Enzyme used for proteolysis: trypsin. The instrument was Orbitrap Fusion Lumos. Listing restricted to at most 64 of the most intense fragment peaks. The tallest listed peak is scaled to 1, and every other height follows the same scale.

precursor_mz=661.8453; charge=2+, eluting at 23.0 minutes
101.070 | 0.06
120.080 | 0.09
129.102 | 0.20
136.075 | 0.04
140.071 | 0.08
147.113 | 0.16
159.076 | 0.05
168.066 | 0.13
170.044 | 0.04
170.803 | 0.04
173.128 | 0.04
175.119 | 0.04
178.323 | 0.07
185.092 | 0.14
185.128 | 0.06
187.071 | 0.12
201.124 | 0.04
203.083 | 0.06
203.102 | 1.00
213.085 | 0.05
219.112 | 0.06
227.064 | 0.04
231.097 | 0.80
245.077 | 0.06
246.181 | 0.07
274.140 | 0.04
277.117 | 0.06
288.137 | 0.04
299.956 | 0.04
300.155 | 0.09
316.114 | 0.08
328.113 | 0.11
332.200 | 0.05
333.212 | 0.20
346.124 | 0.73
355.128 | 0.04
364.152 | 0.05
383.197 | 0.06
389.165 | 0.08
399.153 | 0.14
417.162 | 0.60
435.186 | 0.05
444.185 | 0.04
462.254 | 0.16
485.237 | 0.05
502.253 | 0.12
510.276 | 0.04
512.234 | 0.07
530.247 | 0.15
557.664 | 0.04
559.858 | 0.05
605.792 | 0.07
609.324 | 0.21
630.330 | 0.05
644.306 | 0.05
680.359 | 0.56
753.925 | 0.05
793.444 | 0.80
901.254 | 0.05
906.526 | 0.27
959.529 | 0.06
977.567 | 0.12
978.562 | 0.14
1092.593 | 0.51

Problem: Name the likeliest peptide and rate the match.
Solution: TEDAIIAFESVK
Posterior probability: 99%
Competing matches: none found

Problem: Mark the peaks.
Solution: imm F 120.080, y1-H2O 129.102, y1 147.113, DA-CO internal 159.076, AI internal 185.128, DA internal 187.071, a2 203.102, b2-H2O 213.085, AF internal 219.112, ED-H2O internal 227.064, b2 231.097, ED internal 245.077, y2 246.181, FE internal 277.117, DAI internal 300.155, EDA internal 316.114, b3-H2O 328.113, y3 333.212, b3 346.124, FES internal 364.152, a4 389.165, b4-H2O 399.153, b4 417.162, AFES internal 435.186, y4 462.254, a5 502.253, b5-H2O 512.234, b5 530.247, y5 609.324, y6 680.359, y7 793.444, y8 906.526, y9 977.567, y9 isotope 978.562, y10 1092.593

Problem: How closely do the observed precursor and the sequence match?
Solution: Theoretical m/z = 661.8456, thus error = -0.4 ppm.